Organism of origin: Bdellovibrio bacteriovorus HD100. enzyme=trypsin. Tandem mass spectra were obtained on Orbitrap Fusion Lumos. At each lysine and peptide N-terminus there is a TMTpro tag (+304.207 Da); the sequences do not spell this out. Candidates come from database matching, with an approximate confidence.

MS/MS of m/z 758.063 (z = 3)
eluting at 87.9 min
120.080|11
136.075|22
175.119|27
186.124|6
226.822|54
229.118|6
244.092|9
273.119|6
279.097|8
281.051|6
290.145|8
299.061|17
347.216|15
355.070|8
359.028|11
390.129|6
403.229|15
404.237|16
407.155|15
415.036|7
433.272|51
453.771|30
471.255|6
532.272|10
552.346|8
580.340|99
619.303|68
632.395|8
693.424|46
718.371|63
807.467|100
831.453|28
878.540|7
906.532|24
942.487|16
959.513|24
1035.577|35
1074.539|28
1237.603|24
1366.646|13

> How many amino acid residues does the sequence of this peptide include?
16 residues in total.

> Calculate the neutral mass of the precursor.
Neutral mass = 3 × (m/z − 1.00728) = 2271.167 Da.

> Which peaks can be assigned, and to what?
120.080 (imm(F)) | 136.075 (imm(Y)) | 175.119 (y1) | 229.118 (internal VE) | 244.092 (internal DQ) | 273.119 (y2-NH3) | 279.097 (internal YD) | 290.145 (y2) | 403.229 (y3) | 407.155 (internal YDQ) | 433.272 (b1) | 471.255 (y8-H2O(2+)) | 532.272 (y4) | 552.346 (a2) | 580.340 (b2) | 619.303 (y5) | 693.424 (b3) | 718.371 (y6) | 807.467 (b4) | 831.453 (y7) | 878.540 (a5) | 906.532 (b5) | 942.487 (y8-NH3) | 959.513 (y8) | 1035.577 (b6) | 1074.539 (y9) | 1237.603 (y10) | 1366.646 (y11)

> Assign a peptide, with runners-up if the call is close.
  QFLNVEYDQLVSEIDR (confidence 0.99)

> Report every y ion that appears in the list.
y1, y2, y3, y4, y5, y6, y7, y8, y9, y10 and y11.

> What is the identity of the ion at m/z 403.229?
The identity of the m/z 403.229 peak is y3: the last 3 residues (IDR), charge 1+.

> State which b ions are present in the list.
b1, b2, b3, b4, b5 and b6.

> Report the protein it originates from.
Flagellin (flaA, Q6MQQ2), residues 110 to 125.